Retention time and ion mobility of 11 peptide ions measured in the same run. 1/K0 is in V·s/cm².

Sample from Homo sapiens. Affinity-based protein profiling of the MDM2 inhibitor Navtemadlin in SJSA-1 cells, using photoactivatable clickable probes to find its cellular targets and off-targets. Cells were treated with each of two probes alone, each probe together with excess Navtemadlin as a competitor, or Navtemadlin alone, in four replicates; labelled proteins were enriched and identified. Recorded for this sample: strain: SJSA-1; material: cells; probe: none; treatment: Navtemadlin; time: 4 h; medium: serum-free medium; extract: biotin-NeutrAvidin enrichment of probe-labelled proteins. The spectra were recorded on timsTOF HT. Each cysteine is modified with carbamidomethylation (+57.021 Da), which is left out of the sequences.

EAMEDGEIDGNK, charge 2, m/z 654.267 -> 1/K0 0.936, RT 5.0 min
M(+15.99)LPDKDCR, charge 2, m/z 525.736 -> 1/K0 0.871, RT 2.7 min
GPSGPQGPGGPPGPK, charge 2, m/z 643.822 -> 1/K0 0.933, RT 4.4 min
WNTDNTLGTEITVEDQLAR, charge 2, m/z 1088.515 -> 1/K0 1.245, RT 15.6 min
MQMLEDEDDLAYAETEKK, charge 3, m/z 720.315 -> 1/K0 0.989, RT 11.5 min
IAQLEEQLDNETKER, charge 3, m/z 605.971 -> 1/K0 0.903, RT 8.6 min
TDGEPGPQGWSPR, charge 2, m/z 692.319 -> 1/K0 0.989, RT 7.7 min
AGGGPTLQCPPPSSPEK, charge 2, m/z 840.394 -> 1/K0 1.060, RT 6.4 min
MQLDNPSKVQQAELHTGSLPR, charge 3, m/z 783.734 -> 1/K0 1.074, RT 9.4 min
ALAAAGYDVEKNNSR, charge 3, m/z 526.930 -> 1/K0 0.902, RT 5.8 min
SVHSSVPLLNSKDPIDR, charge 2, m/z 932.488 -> 1/K0 1.232, RT 9.4 min